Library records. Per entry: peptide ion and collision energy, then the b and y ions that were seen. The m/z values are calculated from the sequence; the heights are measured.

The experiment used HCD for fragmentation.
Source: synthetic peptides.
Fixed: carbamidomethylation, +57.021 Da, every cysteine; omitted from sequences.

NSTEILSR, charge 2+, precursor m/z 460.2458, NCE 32
peak 175.12 / 27 = y1
peak 202.08 / 31 = b2
peak 244.66 / 1 = y4²⁺
peak 262.15 / 33 = y2
peak 303.13 / 3 = b3
peak 359.71 / 2 = y6²⁺
peak 375.24 / 69 = y3
peak 432.17 / 2 = b4
peak 488.32 / 96 = y4
peak 617.36 / 100 = y5
peak 718.41 / 94 = y6
peak 805.44 / 22 = y7

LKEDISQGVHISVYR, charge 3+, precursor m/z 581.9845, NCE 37
peak 175.12 / 30 = y1
peak 242.19 / 22 = b2
peak 338.18 / 12 = y2
peak 371.23 / 15 = b3
peak 387.72 / 31 = y6²⁺
peak 437.25 / 9 = y3
peak 465.76 / 9 = y8²⁺
peak 486.26 / 9 = b4
peak 524.28 / 83 = y4
peak 529.79 / 3 = y9²⁺
peak 554.29 / 8 = b10²⁺
peak 573.31 / 41 = y10²⁺
peak 599.34 / 3 = b5
peak 629.85 / 14 = y11²⁺
peak 637.37 / 69 = y5
peak 687.36 / 19 = y12²⁺
peak 751.88 / 22 = y13²⁺
peak 774.43 / 100 = y6
peak 873.49 / 20 = y7
peak 930.52 / 66 = y8
peak 1058.57 / 19 = y9
peak 1145.61 / 43 = y10

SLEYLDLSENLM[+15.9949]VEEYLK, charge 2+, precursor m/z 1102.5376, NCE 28
peak 147.11 / 13 = y1
peak 201.12 / 28 = b2
peak 260.20 / 11 = y2
peak 330.17 / 59 = b3
peak 423.26 / 14 = y3
peak 493.23 / 32 = b4
peak 552.30 / 18 = y4
peak 606.31 / 20 = b5
peak 681.35 / 28 = y5
peak 721.34 / 26 = b6
peak 780.41 / 11 = y6
peak 834.42 / 15 = b7
peak 927.45 / 21 = y7
peak 937.96 / 5 = y15²⁺
peak 1040.53 / 17 = y8
peak 1154.58 / 31 = y9
peak 1164.54 / 3 = b10
peak 1277.63 / 6 = b11
peak 1283.62 / 35 = y10
peak 1370.65 / 100 = y11
peak 1483.73 / 27 = y12
peak 1598.76 / 65 = y13
peak 1711.85 / 23 = y14

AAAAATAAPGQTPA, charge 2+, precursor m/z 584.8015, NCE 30
peak 143.08 / 6 = b2
peak 187.11 / 100 = y2
peak 214.12 / 13 = b3
peak 285.16 / 14 = b4
peak 288.16 / 14 = y3
peak 356.19 / 9 = b5
peak 457.24 / 8 = b6
peak 528.28 / 17 = b7
peak 570.29 / 24 = y6
peak 599.31 / 12 = b8
peak 641.33 / 6 = y7
peak 881.45 / 7 = b11
peak 982.50 / 4 = b12

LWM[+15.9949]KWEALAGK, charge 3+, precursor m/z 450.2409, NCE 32
peak 147.11 / 65 = y1
peak 194.63 / 1 = y4²⁺
peak 204.13 / 96 = y2
peak 275.17 / 100 = y3
peak 300.17 / 32 = b2
peak 381.19 / 7 = b5²⁺
peak 387.71 / 4 = y7²⁺
peak 388.26 / 37 = y4
peak 445.72 / 1 = b6²⁺
peak 447.21 / 6 = b3
peak 451.76 / 21 = y8²⁺
peak 459.29 / 54 = y5
peak 481.23 / 3 = b7²⁺
peak 525.28 / 56 = y9²⁺
peak 573.29 / 4 = b9²⁺
peak 575.30 / 3 = b4
peak 588.34 / 43 = y6
peak 618.32 / 24 = y10²⁺
peak 761.38 / 1 = b5
peak 774.41 / 66 = y7
peak 902.51 / 34 = y8
peak 961.46 / 3 = b7
peak 1049.54 / 3 = y9

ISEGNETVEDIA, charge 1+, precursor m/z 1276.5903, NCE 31
peak 201.12 / 37 = b2
peak 330.17 / 25 = b3
peak 501.23 / 54 = b5
peak 630.27 / 100 = b6
peak 731.32 / 50 = b7
peak 830.39 / 47 = b8
peak 959.43 / 17 = b9
peak 1074.46 / 60 = b10

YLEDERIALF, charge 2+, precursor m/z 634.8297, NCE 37
peak 166.09 / 25 = y1
peak 277.15 / 16 = b2
peak 279.17 / 7 = y2
peak 403.69 / 2 = b6²⁺
peak 619.39 / 11 = y5
peak 748.44 / 76 = y6
peak 806.37 / 16 = b6
peak 863.46 / 37 = y7
peak 919.45 / 6 = b7
peak 990.49 / 22 = b8
peak 992.50 / 100 = y8
peak 1103.57 / 7 = b9
peak 1105.59 / 27 = y9

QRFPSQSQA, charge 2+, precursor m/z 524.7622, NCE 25
peak 218.11 / 24 = y2
peak 285.17 / 28 = b2
peak 305.15 / 29 = y3
peak 372.69 / 16 = b6²⁺
peak 416.21 / 45 = b7²⁺
peak 432.24 / 27 = b3
peak 480.24 / 56 = b8²⁺
peak 616.32 / 24 = b5
peak 617.29 / 23 = y6
peak 744.38 / 100 = b6
peak 764.36 / 21 = y7
peak 831.41 / 61 = b7

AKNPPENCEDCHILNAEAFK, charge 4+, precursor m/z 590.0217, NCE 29
peak 147.11 / 32 = y1
peak 183.11 / 7 = y3²⁺
peak 200.14 / 88 = b2
peak 254.65 / 11 = b5²⁺
peak 294.18 / 34 = y2
peak 314.18 / 59 = b3
peak 319.17 / 20 = b6²⁺
peak 365.22 / 35 = y3
peak 376.19 / 14 = b7²⁺
peak 411.24 / 34 = b4
peak 494.26 / 25 = y4
peak 521.79 / 24 = y9²⁺
peak 536.24 / 20 = y13³⁺
peak 565.30 / 24 = y5
peak 574.25 / 8 = y14³⁺
peak 601.80 / 70 = y10²⁺
peak 637.33 / 33 = b6
peak 649.62 / 51 = y16³⁺
peak 659.32 / 90 = y11²⁺
peak 679.34 / 57 = y6
peak 681.97 / 100 = y17³⁺
peak 688.64 / 6 = b18³⁺
peak 723.84 / 72 = y12²⁺
peak 751.37 / 16 = b7
peak 762.68 / 12 = y19³⁺
peak 783.33 / 8 = b13²⁺
peak 792.43 / 87 = y7
peak 803.85 / 86 = y13²⁺
peak 860.87 / 62 = y14²⁺
peak 905.51 / 36 = y8
peak 925.40 / 17 = y15²⁺
peak 973.92 / 38 = y16²⁺
peak 1022.45 / 7 = y17²⁺
peak 1042.57 / 12 = y9